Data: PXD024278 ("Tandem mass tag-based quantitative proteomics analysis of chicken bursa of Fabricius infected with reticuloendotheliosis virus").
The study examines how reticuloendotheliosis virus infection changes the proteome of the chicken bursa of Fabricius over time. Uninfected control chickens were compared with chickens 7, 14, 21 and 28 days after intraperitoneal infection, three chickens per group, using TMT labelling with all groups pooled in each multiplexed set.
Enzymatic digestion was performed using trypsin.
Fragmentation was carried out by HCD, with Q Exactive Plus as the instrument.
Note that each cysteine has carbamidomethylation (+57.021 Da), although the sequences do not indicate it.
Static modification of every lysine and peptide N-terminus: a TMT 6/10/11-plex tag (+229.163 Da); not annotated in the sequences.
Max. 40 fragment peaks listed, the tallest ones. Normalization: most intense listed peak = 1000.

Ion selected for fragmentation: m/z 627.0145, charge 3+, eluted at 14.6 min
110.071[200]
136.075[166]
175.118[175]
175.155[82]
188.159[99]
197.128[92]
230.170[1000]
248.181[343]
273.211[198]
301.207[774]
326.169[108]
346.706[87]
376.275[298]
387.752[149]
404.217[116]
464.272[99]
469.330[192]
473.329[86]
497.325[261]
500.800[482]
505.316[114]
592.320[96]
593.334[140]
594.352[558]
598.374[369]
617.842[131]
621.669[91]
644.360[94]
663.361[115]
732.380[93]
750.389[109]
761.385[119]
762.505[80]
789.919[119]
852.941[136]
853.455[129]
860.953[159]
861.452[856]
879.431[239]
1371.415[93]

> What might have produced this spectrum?
AYQASEPERLEK
Assignment confidence: 0.99

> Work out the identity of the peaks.
376.275 -> y1, 505.316 -> y2, 387.752 -> y4 2+, 500.800 -> y6 2+, 644.360 -> y9 2+, 789.919 -> y11 2+, 301.207 -> b1, 464.272 -> b2, 592.320 -> b3, 663.361 -> b4, 750.389 -> b5, 879.431 -> b6, 732.380 -> b5-H2O, 273.211 -> a1, 136.075 -> imm Y, 230.170 -> intact tag

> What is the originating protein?
Structural maintenance of chromosomes protein 6 (SMC6, E1BWW3), residues 403 to 414.

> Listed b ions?
b1, b2, b3, b4, b5 and b6.